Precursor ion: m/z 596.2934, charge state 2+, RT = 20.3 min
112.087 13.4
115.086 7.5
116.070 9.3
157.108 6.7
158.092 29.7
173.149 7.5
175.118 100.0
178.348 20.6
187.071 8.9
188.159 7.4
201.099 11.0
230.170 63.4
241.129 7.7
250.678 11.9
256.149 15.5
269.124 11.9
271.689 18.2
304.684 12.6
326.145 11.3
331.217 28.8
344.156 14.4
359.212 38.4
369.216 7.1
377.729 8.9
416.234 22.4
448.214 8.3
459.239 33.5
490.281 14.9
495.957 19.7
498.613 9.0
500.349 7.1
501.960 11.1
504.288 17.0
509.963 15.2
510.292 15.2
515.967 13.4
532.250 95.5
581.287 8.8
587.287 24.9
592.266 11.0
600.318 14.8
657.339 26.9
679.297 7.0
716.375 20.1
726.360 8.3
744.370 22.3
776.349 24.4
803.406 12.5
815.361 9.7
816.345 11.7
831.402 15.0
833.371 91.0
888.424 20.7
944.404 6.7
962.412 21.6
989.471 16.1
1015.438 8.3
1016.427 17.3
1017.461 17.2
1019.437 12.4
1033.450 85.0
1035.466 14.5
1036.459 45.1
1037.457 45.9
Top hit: [+229.1629]-Q[+0.9840]GPSGSSGER (0.99)
Mass error: -0.7 ppm
Backbone bonds with an ion: 9 of 9
Protein: Collagen alpha-1(I) chain (Col1a1, P11087)
Organism: Mus musculus
Precursor neutral mass: 1190.572 Da
Fragment ions:
m/z 175.118: y(1)
m/z 833.371: y(9)
m/z 230.170: cleaved tag
m/z 359.212: b(1)
m/z 158.092: y(1)-NH3
m/z 331.217: a(1)
m/z 657.339: b(5)
m/z 587.287: precursor-H2O^2
m/z 776.349: y(8)
m/z 416.234: b(2)
m/z 744.370: b(6)
m/z 888.424: b(8)
m/z 716.375: a(6)
m/z 1017.461: b(9)
m/z 989.471: a(9)
m/z 831.402: b(7)
m/z 600.318: b(4)
m/z 344.156: y(3)-NH3
m/z 112.087: immonium R-NH3
m/z 803.406: a(7)
m/z 816.345: y(9)-NH3
m/z 592.266: y(6)
m/z 815.361: y(9)-H2O
m/z 448.214: y(4)
m/z 726.360: b(6)-H2O
m/z 679.297: y(7)
m/z 157.108: y(1)-H2O

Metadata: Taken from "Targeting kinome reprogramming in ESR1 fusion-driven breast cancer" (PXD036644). Organisms in this study: Homo sapiens and Mus musculus. Sample details: material: patient-derived xenograft tumor; clinical group: ER-positive breast cancer; fraction: 04. Protease used: trypsin. MS/MS on LTQ Orbitrap, fragmentation by HCD.